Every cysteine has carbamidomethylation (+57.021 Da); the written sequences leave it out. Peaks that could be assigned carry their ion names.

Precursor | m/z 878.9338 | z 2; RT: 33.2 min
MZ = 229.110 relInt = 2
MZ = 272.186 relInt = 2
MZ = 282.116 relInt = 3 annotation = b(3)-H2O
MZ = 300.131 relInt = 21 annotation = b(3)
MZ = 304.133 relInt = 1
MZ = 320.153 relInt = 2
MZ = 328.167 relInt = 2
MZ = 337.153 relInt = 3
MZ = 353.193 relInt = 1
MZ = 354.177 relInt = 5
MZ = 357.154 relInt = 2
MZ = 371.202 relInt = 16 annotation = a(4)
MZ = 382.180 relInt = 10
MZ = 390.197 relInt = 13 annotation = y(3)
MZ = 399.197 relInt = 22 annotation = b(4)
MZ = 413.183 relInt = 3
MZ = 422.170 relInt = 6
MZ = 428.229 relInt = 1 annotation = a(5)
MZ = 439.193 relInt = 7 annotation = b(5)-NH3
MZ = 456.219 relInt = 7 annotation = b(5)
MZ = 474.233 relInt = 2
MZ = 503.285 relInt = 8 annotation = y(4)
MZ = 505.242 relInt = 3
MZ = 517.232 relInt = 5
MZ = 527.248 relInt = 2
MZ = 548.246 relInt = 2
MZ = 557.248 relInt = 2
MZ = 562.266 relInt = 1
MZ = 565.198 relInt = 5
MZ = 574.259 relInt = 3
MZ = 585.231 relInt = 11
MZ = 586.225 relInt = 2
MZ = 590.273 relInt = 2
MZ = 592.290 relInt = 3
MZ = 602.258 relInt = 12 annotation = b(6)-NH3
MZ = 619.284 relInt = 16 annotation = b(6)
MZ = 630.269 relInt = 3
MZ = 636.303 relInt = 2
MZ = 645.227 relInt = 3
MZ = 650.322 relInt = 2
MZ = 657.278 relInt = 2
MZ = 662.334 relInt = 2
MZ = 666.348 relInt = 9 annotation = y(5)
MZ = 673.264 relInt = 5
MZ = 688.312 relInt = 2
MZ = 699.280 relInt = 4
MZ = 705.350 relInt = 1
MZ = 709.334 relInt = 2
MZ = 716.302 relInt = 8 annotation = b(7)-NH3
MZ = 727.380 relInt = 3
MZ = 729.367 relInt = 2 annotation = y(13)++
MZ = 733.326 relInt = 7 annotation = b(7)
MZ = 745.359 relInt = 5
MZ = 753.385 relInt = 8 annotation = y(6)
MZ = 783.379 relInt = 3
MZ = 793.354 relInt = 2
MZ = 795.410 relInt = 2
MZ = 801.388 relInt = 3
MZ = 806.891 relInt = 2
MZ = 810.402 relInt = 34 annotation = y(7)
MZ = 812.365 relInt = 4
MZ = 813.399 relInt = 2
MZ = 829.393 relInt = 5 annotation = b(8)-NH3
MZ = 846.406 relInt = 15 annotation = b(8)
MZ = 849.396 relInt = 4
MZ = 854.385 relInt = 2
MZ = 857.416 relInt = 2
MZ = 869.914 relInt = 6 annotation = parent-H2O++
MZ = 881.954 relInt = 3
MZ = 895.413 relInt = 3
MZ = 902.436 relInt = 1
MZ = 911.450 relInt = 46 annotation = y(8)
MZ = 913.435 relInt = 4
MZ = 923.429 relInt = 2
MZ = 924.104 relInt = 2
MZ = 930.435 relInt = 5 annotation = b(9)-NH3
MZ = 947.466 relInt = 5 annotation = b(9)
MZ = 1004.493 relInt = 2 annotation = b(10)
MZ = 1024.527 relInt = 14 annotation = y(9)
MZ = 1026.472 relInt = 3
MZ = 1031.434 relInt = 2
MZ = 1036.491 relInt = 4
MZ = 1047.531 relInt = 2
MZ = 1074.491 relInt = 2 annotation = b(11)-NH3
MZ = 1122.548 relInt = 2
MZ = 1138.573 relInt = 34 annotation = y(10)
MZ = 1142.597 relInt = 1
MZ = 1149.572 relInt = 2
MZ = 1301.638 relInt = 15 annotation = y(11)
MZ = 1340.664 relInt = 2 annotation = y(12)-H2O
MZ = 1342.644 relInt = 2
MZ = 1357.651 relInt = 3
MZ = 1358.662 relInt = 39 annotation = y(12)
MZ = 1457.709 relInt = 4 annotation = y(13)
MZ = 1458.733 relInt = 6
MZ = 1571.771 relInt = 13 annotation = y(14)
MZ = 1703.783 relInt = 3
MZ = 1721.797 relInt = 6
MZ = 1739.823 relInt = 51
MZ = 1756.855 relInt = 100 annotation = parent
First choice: ANNVGYNLTGSYLNEK (99%)
Calculated mass: 1755.8428 Da; Bond coverage: 12 of 15; Specificity: one end was not made by the enzyme; Order not fixed by the main ion series: A1-N2, N14-K16

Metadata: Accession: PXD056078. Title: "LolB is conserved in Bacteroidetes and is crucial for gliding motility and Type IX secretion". Sample origin: Flavobacterium johnsoniae. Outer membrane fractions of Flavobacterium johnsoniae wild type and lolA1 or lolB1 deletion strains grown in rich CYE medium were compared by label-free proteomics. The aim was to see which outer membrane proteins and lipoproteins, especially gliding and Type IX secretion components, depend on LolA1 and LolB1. Proteins were digested with trypsin. Note that the instrument was timsTOF Pro.